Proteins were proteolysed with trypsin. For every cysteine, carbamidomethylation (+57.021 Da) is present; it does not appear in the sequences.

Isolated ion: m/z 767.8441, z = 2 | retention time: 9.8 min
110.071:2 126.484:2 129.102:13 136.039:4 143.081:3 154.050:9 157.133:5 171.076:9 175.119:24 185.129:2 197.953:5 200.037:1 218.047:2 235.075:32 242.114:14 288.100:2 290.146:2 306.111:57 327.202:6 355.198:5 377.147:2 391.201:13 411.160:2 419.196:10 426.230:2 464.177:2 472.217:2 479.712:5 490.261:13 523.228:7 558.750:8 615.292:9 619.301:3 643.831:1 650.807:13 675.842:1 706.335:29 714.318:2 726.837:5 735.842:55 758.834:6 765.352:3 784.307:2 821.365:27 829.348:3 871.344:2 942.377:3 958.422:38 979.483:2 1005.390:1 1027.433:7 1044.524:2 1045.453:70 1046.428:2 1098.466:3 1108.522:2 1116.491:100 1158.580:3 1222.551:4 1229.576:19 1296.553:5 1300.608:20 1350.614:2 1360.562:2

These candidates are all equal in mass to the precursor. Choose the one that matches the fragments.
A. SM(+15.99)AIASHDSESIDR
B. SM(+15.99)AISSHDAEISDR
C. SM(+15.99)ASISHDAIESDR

Best fit: A

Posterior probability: 0.99
Ions assigned:
110.071	imm(H)
157.133	internal AI-CO
171.076	b2-CH4SO
175.119	y1
185.129	internal AI
235.075	b2
242.114	b3-CH4SO
288.100	b3-H2O
290.146	y2
306.111	b3
355.198	b4-CH4SO
391.201	a4
411.160	internal ASHD
419.196	b4
472.217	b5-H2O
479.712	y8²⁺
490.261	y4
523.228	y9²⁺
558.750	y10²⁺
615.292	y11²⁺
619.301	y5
650.807	y12²⁺
706.335	y6
714.318	b7
735.842	p-CH4SO²⁺
758.834	p-H2O²⁺
765.352	b8-CH4SO
821.365	y7
829.348	b8
958.422	y8
1045.453	y9
1098.466	y10-H2O
1116.491	y10
1229.576	y11
1300.608	y12
1360.562	b13